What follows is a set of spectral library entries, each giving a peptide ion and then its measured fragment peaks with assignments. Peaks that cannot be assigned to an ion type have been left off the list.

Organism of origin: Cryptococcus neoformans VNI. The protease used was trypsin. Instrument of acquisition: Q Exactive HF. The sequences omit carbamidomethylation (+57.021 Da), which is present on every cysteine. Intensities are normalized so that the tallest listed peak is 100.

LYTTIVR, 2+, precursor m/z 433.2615
m/z 589.3672 (100) <y5>
m/z 249.1600 (94) <a2>
m/z 86.0971 (84) <imm(L/I)>
m/z 136.0759 (68) <imm(Y)>
m/z 277.1549 (24) <b2>
m/z 488.3194 (18) <y4>
m/z 424.2556 (12) <prec-H2O(2+)>
m/z 752.4304 (11) <y6>
m/z 72.0815 (9) <imm(V)>
m/z 387.2720 (8) <y3>
m/z 367.7136 (8) <y6-H2O(2+)>
m/z 175.1191 (8) <y1>
m/z 734.4199 (7) <y6-H2O>
m/z 274.1875 (5) <y2>
m/z 378.2017 (3) <b3>
m/z 265.1185 (3) <YT internal>
m/z 571.3563 (2) <y5-H2O>
m/z 286.1821 (2) <y5-H2O(2+)>
m/z 257.1607 (2) <y2-NH3>
How sure: high, 99%

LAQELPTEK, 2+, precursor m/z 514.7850
m/z 86.0971 (100) <imm(L/I)>
m/z 185.1287 (42) <b2>
m/z 474.2560 (42) <y4>
m/z 157.1338 (37) <a2>
m/z 101.0715 (22) <imm(Q)>
m/z 129.1026 (19) <y1-H2O>
m/z 413.7187 (14) <y7-H2O(2+)>
m/z 587.3404 (14) <y5>
m/z 147.1130 (11) <y1>
m/z 716.3831 (11) <y6>
m/z 422.7248 (11) <y7(2+)>
m/z 313.1871 (10) <b3>
m/z 442.2309 (9) <b4>
m/z 84.0815 (7) <imm(K-NH3)>
m/z 844.4411 (6) <y7>
m/z 70.0659 (5) <imm(P)>
m/z 84.0451 (5) <imm(E-H2O)>
m/z 200.1033 (4) <AQ internal>
m/z 130.0865 (4) <y1-NH3>
m/z 258.1095 (4) <QE internal>
m/z 276.1555 (4) <y2>
How sure: high, 99%

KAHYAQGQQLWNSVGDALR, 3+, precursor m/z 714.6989
m/z 86.0967 (100) <imm(L/I)>
m/z 531.2868 (48) <y5>
m/z 72.0812 (43) <imm(V)>
m/z 506.7490 (39) <b9(2+)>
m/z 563.2913 (32) <b10(2+)>
m/z 159.0913 (31) <imm(W)>
m/z 717.3869 (24) <y7>
m/z 175.1189 (23) <y1>
m/z 101.0710 (22) <imm(Q)>
m/z 136.0756 (22) <imm(Y)>
m/z 630.3574 (21) <y6>
m/z 831.4323 (18) <y8>
m/z 84.0811 (16) <imm(K-NH3)>
m/z 359.2378 (15) <y3>
m/z 500.2569 (13) <b4>
How sure: high, 99%

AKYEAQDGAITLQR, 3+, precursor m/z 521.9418
m/z 86.0969 (100) <imm(L/I)>
m/z 517.3088 (50) <y4>
m/z 157.1335 (17) <AI-CO internal>
m/z 416.2614 (16) <y3>
m/z 185.1283 (13) <AI internal>
m/z 630.3937 (12) <y5>
m/z 101.0713 (11) <imm(Q)>
m/z 84.0448 (10) <imm(E-H2O)>
m/z 303.1769 (9) <y2>
m/z 175.1190 (9) <y1>
m/z 136.0757 (7) <imm(Y)>
m/z 187.1443 (7) <IT-CO internal>
m/z 200.1392 (7) <b2>
m/z 215.1391 (6) <IT internal>
m/z 84.0812 (5) <imm(K-NH3)>
m/z 74.0606 (4) <imm(T)>
m/z 259.1582 (4) <y4(2+)>
m/z 782.4044 (4) <prec(2+)>
m/z 701.4313 (4) <y6>
m/z 244.0922 (4) <QD internal>
m/z 102.0553 (4) <imm(E)>
m/z 293.1135 (4) <YE internal>
m/z 242.1496 (4) <LQ internal>
How sure: high, 99%